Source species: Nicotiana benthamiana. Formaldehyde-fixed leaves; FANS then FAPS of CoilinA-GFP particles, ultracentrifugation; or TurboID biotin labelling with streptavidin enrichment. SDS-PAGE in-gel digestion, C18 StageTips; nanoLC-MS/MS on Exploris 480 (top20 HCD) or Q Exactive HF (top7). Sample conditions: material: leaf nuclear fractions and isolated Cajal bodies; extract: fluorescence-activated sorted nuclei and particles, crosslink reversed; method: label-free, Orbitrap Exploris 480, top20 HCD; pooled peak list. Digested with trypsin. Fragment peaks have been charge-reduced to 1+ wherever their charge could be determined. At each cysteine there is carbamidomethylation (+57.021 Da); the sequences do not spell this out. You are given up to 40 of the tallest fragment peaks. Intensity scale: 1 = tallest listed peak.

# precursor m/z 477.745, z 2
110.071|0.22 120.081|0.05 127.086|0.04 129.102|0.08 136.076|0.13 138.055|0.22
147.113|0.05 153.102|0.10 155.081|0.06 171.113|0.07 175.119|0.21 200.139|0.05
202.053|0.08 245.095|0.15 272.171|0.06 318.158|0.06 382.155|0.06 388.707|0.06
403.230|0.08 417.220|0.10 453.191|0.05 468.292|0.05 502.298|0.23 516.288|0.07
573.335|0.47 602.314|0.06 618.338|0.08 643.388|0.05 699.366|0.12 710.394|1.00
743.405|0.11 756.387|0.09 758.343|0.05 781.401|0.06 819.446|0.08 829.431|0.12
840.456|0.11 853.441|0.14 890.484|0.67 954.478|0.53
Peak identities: y1 at 175.119, y3 at 403.230, y4 at 502.298, y5 at 573.335, y6 at 710.394, b2 at 245.095, b3 at 382.155, b4 at 453.191, b3-CH4SO at 318.158, prec at 954.478, AV internal at 171.113, immonium H at 110.071
Best hit: [+26.0157]-AM[+15.9949]HAVIDR - probable, 90%
Modifications: an acetaldehyde adduct on the N-terminus and oxidation on M2 | Bond coverage: 5 of 7 | Precursor neutral mass: 953.475 Da